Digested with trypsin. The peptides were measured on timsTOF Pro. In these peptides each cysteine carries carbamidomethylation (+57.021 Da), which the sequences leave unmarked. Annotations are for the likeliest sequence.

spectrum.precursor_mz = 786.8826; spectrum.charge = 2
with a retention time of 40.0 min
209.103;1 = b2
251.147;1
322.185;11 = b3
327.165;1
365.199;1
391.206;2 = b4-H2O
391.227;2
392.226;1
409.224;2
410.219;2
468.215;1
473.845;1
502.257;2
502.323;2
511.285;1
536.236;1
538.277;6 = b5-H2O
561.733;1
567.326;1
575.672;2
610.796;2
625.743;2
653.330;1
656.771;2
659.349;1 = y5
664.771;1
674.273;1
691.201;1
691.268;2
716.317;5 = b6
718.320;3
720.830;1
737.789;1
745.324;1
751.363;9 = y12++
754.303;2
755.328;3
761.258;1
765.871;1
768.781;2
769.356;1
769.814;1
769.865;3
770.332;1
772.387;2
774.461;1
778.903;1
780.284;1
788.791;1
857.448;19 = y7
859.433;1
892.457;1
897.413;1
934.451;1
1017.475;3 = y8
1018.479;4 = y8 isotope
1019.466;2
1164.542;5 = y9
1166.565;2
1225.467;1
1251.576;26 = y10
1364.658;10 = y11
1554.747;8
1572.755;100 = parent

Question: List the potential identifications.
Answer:
1) AHISFCPTLDQQR - high, 99%

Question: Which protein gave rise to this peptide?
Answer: Inter-alpha-trypsin inhibitor heavy chain H3 (LOC110527952, A0A8C7WC54, Oncorhynchus mykiss), residues 231 to 243; the same sequence is also encoded elsewhere (other genes: 3).

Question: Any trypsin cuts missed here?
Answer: There are none.

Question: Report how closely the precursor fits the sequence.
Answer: The m/z should be 786.8830 in theory, so the error is -0.5 ppm.

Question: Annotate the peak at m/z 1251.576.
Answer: Peak m/z 1251.576 -> y10: the last 10 residues (SFCPTLDQQR), charge 1+.